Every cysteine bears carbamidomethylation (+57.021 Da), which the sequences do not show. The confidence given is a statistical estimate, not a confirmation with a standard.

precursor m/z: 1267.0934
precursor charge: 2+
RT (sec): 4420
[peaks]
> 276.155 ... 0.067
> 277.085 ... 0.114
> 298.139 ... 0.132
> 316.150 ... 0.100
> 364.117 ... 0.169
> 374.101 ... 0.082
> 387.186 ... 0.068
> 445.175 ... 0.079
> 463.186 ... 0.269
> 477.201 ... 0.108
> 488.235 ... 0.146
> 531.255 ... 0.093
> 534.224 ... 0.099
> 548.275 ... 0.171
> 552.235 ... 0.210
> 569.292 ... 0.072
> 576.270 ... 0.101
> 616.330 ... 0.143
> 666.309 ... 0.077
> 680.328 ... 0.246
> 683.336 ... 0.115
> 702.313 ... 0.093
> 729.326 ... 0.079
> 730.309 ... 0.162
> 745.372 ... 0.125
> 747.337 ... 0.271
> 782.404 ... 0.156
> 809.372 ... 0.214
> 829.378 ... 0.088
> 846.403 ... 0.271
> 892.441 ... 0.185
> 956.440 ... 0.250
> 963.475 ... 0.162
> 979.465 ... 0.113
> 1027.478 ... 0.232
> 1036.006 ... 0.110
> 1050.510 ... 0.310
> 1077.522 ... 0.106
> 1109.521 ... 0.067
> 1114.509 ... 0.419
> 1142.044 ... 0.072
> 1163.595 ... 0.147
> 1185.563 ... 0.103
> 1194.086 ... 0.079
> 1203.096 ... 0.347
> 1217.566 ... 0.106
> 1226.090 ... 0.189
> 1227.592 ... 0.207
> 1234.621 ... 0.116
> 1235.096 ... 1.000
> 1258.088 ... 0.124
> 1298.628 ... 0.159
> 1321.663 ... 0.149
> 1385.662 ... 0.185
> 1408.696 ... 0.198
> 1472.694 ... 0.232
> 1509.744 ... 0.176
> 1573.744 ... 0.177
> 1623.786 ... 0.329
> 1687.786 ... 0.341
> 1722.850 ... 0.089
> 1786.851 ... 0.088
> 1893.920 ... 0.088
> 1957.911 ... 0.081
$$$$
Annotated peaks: 276.155 y2 +EK, 552.235 y4 +M[+15.9949]E, 680.328 y5 +K, 809.372 y6 +E, 956.440 y7 +F, 1027.478 y8 +A, 1114.509 y9 +S, 1227.592 y10 +L, 1298.628 y11 +A, 1385.662 y12 +S, 1472.694 y13 +S, 1573.744 y14 +T, 1687.786 y15 +N, 1786.851 y16 +V, 1957.911 y18 +GN, 979.465 y18^2+, 1036.006 y19^2+ +L, 1109.521 y20^2+ +M[+15.9949], 1217.566 y22^2+ +SE, 316.150 b3 +VSE, 463.186 b4 +M[+15.9949], 576.270 b5 +L, 747.337 b7 +GN, 846.403 b8 +V, 387.186 y3-H2O, 488.235 y4-CH4SO, 534.224 y4-H2O, 616.330 y5-CH4SO, 745.372 y6-CH4SO, 892.441 y7-CH4SO, 963.475 y8-CH4SO, 1050.510 y9-CH4SO, 1163.595 y10-CH4SO, 1321.663 y12-CH4SO, 1408.696 y13-CH4SO, 1509.744 y14-CH4SO, 1623.786 y15-CH4SO, 1722.850 y16-CH4SO, 1893.920 y18-CH4SO, 1077.522 y20-CH4SO^2+, 1185.563 y22-CH4SO^2+, 298.139 b3-H2O, 445.175 b4-H2O, 569.292 b6-CH4SO, 683.336 b7-CH4SO, 729.326 b7-H2O, 730.309 b7-NH3, 782.404 b8-CH4SO, 829.378 b8-NH3, 548.275 a5, 1235.096 precursor-CH4SO^2+, 1258.088 precursor-H2O^2+, 277.085 int. EM[+15.9949], 364.117 int. SEM[+15.9949], 477.201 int. SEM[+15.9949]L
Peptide call: VSEM[+15.9949]LGNVNTSSALSAFEKM[+15.9949]EEK [0.99]
PTMs: oxidation on M4 and oxidation on M20; Precursor mass error: -0.0 ppm; Bonds covered: 18 of 22; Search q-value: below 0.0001; Source protein: Membrane-associated protein VIPP1, chloroplastic (VIPP1, Q03943); Precursor neutral mass: 2532.172 Da

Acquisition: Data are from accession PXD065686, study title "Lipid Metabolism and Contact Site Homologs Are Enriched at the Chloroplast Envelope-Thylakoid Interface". The sample comes from Lathyrus oleraceus. The study asks how lipids move from the chloroplast envelope to the thylakoid membrane, testing for direct membrane contacts. Pea chloroplast membranes were split into inner envelope and thylakoid fractions and then separated on continuous sucrose gradients. Serial gradient fractions were profiled by proteomics to find proteins enriched in an intermediate-density membrane population. Sample details: material: chloroplast membrane fraction; extract: sucrose gradient membrane fraction, in-gel tryptic digest. enzyme=trypsin. Instrument | Orbitrap Eclipse.